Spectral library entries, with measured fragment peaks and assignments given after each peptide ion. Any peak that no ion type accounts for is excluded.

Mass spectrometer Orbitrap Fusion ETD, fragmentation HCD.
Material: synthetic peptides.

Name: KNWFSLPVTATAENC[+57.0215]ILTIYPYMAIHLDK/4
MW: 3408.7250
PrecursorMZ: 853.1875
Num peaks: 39
120.080 20 immonium F
129.102 18 y(1)-H2O
437.232 19 b(7)++
512.284 10 y(4)
537.295 22 b(9)++
544.283 25 y(9)++
563.807 17 b(10)-H2O++
564.311 21 y(14)+++
614.330 24 b(11)-H2O++
623.336 17 b(11)++
625.811 24 y(10)++
649.852 20 b(12)-H2O++
663.332 10 b(5)
732.887 10 y(12)++
776.408 98 b(6)
789.418 28 y(13)++
846.458 23 y(22)+++
848.685 24 parent-H2O++++
848.941 56 parent-NH3++++
849.188 87 parent-NH3++++ iso1
860.423 9 b(15)++
925.986 17 y(15)++
926.477 26 y(15)++ iso1
972.536 46 b(8)
983.001 39 y(16)++
990.489 10 y(8)
1039.015 17 y(17)-NH3++
1047.520 73 y(17)++
1073.559 18 b(9)
1074.540 17 y(18)-NH3++
1083.055 36 y(18)++
1083.543 65 y(18)++ iso1
1087.561 100 y(9)
1133.575 55 y(19)++
1144.608 24 b(10)
1169.083 22 y(20)++
1219.632 31 y(21)++
1250.624 71 y(10)
1464.754 19 y(12)
Certainty: confident